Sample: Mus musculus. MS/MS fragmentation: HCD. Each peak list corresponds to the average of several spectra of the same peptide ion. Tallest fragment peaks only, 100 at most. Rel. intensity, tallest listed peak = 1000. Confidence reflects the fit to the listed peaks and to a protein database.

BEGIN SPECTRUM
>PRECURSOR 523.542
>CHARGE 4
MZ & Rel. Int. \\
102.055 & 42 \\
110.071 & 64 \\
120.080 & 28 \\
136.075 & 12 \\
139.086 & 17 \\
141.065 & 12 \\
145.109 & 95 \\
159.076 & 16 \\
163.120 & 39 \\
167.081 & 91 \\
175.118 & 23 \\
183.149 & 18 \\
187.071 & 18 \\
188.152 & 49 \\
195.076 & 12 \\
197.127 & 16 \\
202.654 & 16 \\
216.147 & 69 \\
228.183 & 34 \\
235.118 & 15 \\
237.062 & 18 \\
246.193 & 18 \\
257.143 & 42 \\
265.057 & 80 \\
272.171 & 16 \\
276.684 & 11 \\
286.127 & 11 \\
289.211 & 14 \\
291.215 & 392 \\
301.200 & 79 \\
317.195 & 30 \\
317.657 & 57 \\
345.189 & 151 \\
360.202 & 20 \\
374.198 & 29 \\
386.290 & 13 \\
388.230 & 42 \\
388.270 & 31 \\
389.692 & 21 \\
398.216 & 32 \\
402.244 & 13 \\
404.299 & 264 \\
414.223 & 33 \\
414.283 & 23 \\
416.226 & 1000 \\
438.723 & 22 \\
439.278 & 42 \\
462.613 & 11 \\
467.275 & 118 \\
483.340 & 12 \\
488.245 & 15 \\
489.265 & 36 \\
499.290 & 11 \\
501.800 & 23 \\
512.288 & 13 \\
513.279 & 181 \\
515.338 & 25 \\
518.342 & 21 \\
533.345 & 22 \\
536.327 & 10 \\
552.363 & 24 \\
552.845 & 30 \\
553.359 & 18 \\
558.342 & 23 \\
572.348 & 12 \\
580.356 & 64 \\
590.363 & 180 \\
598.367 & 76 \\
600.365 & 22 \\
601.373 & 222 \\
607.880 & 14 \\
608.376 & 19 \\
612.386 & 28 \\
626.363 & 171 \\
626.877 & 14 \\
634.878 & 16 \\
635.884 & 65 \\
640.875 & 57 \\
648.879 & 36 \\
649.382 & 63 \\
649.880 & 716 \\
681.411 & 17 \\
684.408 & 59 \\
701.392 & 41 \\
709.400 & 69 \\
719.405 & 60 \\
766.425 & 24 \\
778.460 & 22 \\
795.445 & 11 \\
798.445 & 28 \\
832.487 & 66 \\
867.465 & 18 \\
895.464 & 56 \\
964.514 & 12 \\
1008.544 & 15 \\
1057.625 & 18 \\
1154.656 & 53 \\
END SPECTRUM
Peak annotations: y1 (291.22), y2 (404.30), y2++ (202.65), y3 (533.35), y4 (590.36), y5 (719.41), y6 (832.49), y7++ (552.85), y8++ (601.37), y10+++ (489.27), b1 (216.15), b2 (345.19), b3 (416.23), b4 (513.28), b5 (626.36), y2-H2O (386.29), y3-H2O (515.34), y4-H2O (572.35), y5-H2O (701.39), y9-H3PO4++ (635.88), y10-H3PO4++ (684.41), b3-H2O (398.22), b13-H3PO4++ (795.45), a1 (188.15), a2 (317.20), a3 (388.23), a5 (598.37), internal-EG-CO (159.08), internal-EG (187.07), internal-PS(+79.97)-CO (237.06), internal-PS(+79.97) (265.06), internal-PK(+144.10)L (483.34), internal-PK(+144.10)LE (612.39), internal-PK(+144.10)LEGE (798.45), Imm-E (102.06), whole tag (145.11)
Peptide matches:
1. (+144.10)-AEAPLPS(+79.97)PK(+144.10)LEGEIK(+144.10) [firm]
Mods: an iTRAQ 4-plex tag on the N-terminus, phosphorylation on S7, an iTRAQ 4-plex tag on K9 and an iTRAQ 4-plex tag on K15
Formula: C83[13C]9H156N20[15N]3O29P
Intensity explained: 60%